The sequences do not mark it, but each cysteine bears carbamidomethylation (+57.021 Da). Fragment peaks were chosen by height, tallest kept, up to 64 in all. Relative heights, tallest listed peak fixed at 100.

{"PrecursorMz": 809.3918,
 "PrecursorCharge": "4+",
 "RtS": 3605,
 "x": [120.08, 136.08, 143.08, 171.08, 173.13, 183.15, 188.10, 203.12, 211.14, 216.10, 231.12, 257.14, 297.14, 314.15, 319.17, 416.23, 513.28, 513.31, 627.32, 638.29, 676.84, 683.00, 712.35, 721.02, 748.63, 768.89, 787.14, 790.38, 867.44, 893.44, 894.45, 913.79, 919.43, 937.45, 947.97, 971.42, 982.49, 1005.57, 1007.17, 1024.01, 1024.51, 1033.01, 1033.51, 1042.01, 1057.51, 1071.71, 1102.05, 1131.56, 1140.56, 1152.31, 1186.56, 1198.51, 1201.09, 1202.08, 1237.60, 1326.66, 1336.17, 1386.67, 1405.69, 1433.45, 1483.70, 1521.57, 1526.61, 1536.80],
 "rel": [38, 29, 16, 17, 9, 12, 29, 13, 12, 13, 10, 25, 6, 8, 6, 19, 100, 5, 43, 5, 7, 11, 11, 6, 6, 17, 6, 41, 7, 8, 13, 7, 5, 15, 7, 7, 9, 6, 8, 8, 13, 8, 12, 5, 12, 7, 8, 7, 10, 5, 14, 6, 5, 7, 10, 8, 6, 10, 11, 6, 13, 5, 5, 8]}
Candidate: NTPLTSFAEESRPHALPSSSSTFYNPPSGR, probability 90%
PTMs: none; Chemical formula: C141H212N40O48; Bond coverage: 9 of 29; Source protein: Cas scaffolding protein family member 4 (CASS4, Q9NQ75); Position in protein: 257-286; Taxon: Homo sapiens; Measured neutral mass: 3233.538 Da; Residues the ladder does not order: N1-T2, P3-F7, E9-T22, S28-R30
Fragment annotation: y3 (319.17); y4 (416.23); y5 (513.28); y5^2+ (257.14); y6 (627.32); y7 (790.38); y8 (937.45); y22^2+ (1202.08); y23^2+ (1237.60); y28^3+ (1007.17); b2 (216.10); y8-H2O (919.43); b16-H2O^2+ (867.44); b22-H2O^2+ (1140.56); a2 (188.10); internal PL-CO (183.15); internal PL (211.14); immonium F (120.08); immonium Y (136.08)

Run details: Sample origin: Homo sapiens. Experimental condition: clinical group: histologically normal; time: adult; material: platelets; extract: SDS-PAGE gel protein fractionation; method: gel fractionation, LTQ Orbitrap Elite; fraction: 06. The proteins had been digested by trypsin. These are HCD spectra.